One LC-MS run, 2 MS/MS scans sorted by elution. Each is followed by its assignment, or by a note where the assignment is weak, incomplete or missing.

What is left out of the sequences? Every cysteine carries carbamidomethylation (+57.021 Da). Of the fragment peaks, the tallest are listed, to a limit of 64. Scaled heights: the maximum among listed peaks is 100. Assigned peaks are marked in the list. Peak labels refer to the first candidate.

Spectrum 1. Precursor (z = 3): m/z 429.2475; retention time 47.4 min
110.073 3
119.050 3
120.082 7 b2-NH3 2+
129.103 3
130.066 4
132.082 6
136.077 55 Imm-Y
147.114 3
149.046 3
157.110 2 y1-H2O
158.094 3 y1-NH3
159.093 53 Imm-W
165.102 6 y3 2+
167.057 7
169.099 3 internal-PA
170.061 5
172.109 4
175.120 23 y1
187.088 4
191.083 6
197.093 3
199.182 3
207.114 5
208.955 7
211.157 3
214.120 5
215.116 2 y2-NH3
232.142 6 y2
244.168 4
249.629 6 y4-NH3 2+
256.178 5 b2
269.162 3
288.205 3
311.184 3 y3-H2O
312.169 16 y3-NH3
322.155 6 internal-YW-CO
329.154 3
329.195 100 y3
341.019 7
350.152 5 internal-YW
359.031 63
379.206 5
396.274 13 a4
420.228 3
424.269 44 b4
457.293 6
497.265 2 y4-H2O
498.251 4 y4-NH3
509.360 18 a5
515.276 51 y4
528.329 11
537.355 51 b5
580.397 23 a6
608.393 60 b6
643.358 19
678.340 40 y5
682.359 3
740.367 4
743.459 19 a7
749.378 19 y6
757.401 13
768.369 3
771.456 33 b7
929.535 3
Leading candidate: RVPALAYWPGR (confidence 0.99)
Modifications: none | Elemental formula: C61H92N18O13 | Calculated monoisotopic mass: 1284.7091 Da | Share of listed intensity explained: 75% | Species: Homo sapiens | Order not fixed by the main ion series: R1-V2, P3-A4

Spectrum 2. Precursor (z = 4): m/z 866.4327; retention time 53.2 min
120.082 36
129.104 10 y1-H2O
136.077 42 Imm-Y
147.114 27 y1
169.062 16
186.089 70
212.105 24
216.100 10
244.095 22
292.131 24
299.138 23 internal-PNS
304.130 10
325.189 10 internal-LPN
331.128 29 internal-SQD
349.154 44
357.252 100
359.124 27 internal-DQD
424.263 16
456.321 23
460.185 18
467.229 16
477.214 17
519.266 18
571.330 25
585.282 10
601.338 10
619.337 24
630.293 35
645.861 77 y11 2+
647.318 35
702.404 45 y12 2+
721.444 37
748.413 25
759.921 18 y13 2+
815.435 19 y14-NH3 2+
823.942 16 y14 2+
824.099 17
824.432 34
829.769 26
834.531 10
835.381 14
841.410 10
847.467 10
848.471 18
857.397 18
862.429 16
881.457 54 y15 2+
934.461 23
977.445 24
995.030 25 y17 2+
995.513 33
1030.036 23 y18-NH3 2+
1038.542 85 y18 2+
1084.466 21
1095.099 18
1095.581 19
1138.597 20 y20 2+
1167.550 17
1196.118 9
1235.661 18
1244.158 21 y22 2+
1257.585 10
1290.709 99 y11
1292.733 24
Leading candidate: (ac)-QYQALSQDPNSLSNLDQDLPNNMIYQVAIK (confidence 0.60)

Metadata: Sample: Homo sapiens. Fragmentation method: HCD.